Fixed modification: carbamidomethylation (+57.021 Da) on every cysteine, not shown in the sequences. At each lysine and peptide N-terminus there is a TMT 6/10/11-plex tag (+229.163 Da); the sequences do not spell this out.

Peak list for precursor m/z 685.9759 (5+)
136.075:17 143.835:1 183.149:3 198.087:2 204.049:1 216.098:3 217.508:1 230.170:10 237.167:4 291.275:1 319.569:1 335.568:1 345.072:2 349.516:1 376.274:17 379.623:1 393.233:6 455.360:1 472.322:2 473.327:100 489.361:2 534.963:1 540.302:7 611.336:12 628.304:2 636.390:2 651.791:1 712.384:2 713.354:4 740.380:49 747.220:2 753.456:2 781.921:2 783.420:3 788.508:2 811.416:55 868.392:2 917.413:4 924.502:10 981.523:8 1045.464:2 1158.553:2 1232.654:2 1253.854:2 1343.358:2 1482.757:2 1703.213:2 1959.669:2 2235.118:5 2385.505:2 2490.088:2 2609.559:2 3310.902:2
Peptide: YFAEALGPLQSFQARPDDLLINTYPK 90%
Monoisotopic mass: 3424.8437 Da
Precursor mass error: -0.2 ppm
Matched intensity: 82%
Bond coverage: 10 of 25
Source protein: Sulfotransferase 1A3 (SULT1A3, P0DMM9)
Fragment annotation:
136.08,Y immonium
198.09,QS-H2O internal
216.10,QS internal
230.17,whole tag
237.17,y2^2
376.27,y1
393.23,b1
473.33,y2
540.30,b2
611.34,b3
636.39,y3
712.38,a4
740.38,b4
783.42,a5
811.42,b5
924.50,b6
981.52,b7

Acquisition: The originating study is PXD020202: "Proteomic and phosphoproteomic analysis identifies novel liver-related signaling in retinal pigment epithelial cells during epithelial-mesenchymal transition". Organism: Homo sapiens. Sample conditions: strain: hiPSC-derived retinal pigment epithelium (from IMR-90 fibroblast iPSCs); material: cells. Digestion: trypsin. Acquired on Q Exactive. Note that fragments of known charge are reported as if singly charged.